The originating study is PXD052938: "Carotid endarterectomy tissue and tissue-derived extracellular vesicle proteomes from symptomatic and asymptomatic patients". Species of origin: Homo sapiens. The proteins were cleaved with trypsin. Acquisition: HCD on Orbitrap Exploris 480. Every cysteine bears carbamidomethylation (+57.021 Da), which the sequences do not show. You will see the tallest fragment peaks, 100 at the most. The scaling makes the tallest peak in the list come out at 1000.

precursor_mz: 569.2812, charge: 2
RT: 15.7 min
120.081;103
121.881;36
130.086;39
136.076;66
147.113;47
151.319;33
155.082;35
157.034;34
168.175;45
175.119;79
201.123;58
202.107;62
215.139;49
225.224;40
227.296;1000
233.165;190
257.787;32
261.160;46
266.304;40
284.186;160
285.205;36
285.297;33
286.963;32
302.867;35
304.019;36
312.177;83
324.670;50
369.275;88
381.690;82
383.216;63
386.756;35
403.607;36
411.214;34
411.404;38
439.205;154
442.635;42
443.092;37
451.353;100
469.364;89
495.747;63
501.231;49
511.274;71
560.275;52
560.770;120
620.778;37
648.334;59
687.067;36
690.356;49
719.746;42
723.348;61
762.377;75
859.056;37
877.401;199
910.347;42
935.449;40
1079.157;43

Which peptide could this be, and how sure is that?
FLDNHQAHR (confident)

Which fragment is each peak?
y1 at 175.119; y2 at 312.177; y3 at 383.216; y4 at 511.274; y5 at 648.334; y5^2 at 324.670; y6 at 762.377; y6^2 at 381.690; y7 at 877.401; y7^2 at 439.205; y8^2 at 495.747; b2 at 261.160; a2 at 233.165; p-H2O^2 at 560.275; p-NH3^2 at 560.770; Imm-F at 120.081

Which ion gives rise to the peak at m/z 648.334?
m/z 648.334 represents y5, namely the last 5 residues (HQAHR), charge 1+.